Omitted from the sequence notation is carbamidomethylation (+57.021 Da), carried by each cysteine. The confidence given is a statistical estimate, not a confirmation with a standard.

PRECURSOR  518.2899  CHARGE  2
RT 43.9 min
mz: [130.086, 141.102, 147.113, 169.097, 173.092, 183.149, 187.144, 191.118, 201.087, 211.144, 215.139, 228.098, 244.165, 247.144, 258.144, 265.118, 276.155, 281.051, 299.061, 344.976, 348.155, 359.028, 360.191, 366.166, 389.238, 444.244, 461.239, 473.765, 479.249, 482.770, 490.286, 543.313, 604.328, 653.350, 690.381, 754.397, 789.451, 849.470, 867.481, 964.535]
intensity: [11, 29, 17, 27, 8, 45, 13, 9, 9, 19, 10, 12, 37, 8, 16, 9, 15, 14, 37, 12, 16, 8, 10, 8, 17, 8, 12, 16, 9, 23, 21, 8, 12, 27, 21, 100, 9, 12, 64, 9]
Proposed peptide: APLTYTLEK
Probability: 99%
Molecular formula: C48H78N10O15
Calculated mass: 1034.5648 Da
Precursor mass error: +0.4 ppm
Explained intensity: 70%
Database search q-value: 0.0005
Source protein: Myomesin-3 (Myom3, A2ABU4)
Location: 531-539
Taxon: Mus musculus
Residues whose order the peaks leave open: none
Matched peaks:
- 130.086: y1-17
- 141.102: a2
- 147.113: y1
- 169.097: b2
- 183.149: int PL-28
- 187.144: int LT-28
- 211.144: int PL
- 215.139: int LT
- 258.144: y2-18
- 265.118: int TY
- 276.155: y2
- 348.155: int TYT-18
- 366.166: int TYT
- 389.238: y3
- 473.765: y8-18^2
- 479.249: int LTYT
- 482.770: y8^2
- 490.286: y4
- 653.350: y5
- 754.397: y6
- 849.470: y7-18
- 867.481: y7
- 964.535: y8

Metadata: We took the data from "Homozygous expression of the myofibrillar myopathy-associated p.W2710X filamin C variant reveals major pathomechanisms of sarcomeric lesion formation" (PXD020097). Material from Mus musculus was analysed. Recorded for this sample: material: soleus muscle fiber sarcoplasm, laser-microdissected; extract: tryptic digest. For digestion, trypsin was used. Instrument | Q Exactive.